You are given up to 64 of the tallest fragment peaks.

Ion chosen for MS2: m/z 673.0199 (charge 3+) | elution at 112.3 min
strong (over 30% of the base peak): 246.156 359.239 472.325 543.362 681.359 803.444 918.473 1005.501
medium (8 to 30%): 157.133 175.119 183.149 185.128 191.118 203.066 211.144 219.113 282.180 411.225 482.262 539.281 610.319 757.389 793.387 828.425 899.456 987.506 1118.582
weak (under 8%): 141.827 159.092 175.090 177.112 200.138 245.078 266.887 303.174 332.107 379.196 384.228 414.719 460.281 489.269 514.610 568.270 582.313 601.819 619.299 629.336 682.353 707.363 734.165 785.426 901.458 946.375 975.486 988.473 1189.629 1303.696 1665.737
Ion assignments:
y1 +R 175.119
y2 +A 246.156
y3 +I 359.239
y4 +L 472.325
y5 +A 543.362
y7 +EM 803.444
y8 +D 918.473
y9 +S 1005.501
y10 +L 1118.582
y11 +A 1189.629
b2 +FA 219.113
b6 629.336
b8 +AG 757.389
b9 +A 828.425
b10 +A 899.456
y9-17 988.473
b7-18 682.353
a2 191.118
LA-28 internal 157.133
PL-28 internal 183.149
LA internal 185.128
SD internal 203.066
PL internal 211.144
DE internal 245.078
APL internal 282.180
SDE internal 332.107
PLAE internal 411.225
PLAEA internal 482.262
PLAEAG internal 539.281
Suggested sequence: FAPLAEAGAALSDEMALIAR
Certainty: firm, 99%
Mods: none
Formula: C89H145N23O28S
Mass error: +1.4 ppm
Bond coverage: 13 of 19
Species: Paracoccus denitrificans

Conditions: Origin (species): Paracoccus denitrificans SD1. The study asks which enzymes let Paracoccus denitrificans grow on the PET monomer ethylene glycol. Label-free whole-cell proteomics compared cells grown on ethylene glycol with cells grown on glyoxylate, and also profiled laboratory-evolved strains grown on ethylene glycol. Digested with trypsin. The mass spectrometer used was Orbitrap Exploris 480, with HCD as the fragmentation method.